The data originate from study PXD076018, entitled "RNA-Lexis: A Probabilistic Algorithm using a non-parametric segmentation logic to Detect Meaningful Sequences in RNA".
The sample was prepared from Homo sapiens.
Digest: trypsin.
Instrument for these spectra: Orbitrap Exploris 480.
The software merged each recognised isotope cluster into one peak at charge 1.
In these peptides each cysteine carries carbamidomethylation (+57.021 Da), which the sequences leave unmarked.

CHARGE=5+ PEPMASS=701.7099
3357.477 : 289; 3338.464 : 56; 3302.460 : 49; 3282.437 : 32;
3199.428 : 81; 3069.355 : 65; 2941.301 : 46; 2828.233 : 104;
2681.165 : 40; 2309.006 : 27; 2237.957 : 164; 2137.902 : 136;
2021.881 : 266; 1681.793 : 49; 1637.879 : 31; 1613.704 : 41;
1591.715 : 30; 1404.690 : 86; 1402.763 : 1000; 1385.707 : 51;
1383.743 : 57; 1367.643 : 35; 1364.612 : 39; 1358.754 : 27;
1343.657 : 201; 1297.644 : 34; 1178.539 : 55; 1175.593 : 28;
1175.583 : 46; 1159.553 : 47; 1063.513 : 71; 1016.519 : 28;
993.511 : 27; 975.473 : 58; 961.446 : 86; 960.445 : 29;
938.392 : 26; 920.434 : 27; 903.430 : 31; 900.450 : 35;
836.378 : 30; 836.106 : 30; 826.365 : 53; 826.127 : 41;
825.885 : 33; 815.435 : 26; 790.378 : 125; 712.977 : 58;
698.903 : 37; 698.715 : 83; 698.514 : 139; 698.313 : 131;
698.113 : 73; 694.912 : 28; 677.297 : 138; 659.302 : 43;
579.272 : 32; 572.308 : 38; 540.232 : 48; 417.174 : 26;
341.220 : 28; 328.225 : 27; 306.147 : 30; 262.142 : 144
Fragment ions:
262.142,y2 +DK
540.232,y4 +YD
677.297,y5 +H
790.378,y6 +I
1063.513,y9 +SSV
1178.539,y10 +D
1364.612,y12 +GE
579.272,y15+++ +NKE
2021.881,y19
712.977,y20+++ +D
2237.957,y21 +T
2309.006,y22 +A
2681.165,y25 +KDE
2941.301,y27 +LF
3199.428,y29 +EE
3357.477,y31 +GT
306.147,b3 +FGT
2828.233,b27
3282.437,y30-H2O
417.174,b4-H2O
659.302,b6-H2O
1613.704,b30-NH3++
698.113,prec-H2O^5
698.313,prec-NH3^5
698.514,prec-NH3^5 iso1
698.715,prec-NH3^5 iso2
Candidate: FGTEELFKDEATDGGGDNKEGEDSSVIHYDDK, confident, 99%
Modifications: none
Theoretical neutral mass: 3503.5125 Da
Precursor mass error: +0.2 ppm
Intensity explained: 46%
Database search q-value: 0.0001
Neutral mass: 3503.513 Da
Order not shown by the fragments: G2-T3, L6-F7, K8-E10, G14-D17, N18-E20, G21-E22, S24-V26, Y29-D30, D31-K32